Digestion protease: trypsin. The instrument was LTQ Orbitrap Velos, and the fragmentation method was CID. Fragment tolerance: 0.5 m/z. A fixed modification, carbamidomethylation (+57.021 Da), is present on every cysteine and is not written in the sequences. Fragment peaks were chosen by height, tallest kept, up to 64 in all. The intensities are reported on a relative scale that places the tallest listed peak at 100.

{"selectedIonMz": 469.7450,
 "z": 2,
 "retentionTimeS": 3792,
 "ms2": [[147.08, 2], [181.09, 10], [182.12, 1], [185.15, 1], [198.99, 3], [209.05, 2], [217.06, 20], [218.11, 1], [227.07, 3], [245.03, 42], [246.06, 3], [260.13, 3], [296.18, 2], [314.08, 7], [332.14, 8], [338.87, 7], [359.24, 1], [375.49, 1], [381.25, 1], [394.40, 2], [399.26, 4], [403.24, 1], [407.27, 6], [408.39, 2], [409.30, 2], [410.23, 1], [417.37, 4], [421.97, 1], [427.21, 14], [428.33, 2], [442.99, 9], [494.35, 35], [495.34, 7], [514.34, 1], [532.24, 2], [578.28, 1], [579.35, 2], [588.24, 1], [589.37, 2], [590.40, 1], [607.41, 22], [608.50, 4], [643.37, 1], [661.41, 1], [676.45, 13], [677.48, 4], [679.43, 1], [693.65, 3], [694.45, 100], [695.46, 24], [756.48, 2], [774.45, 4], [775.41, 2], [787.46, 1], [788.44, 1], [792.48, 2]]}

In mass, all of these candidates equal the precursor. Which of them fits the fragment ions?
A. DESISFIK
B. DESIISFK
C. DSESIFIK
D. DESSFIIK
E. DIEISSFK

DESISFIK, choice A.

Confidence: near certain
Peak labels:
147.08  y1
217.06  a2
227.07  b2-H2O
245.03  b2
260.13  y2
314.08  b3-H2O
332.14  b3
407.27  y3
408.39  y3 isotope
427.21  b4-H2O
428.33  b4-H2O isotope
494.35  y4
495.34  y4 isotope
532.24  b5
589.37  y5-H2O
607.41  y5
608.50  y5 isotope
676.45  y6-H2O
694.45  y6
695.46  y6 isotope
774.45  b7-H2O
792.48  b7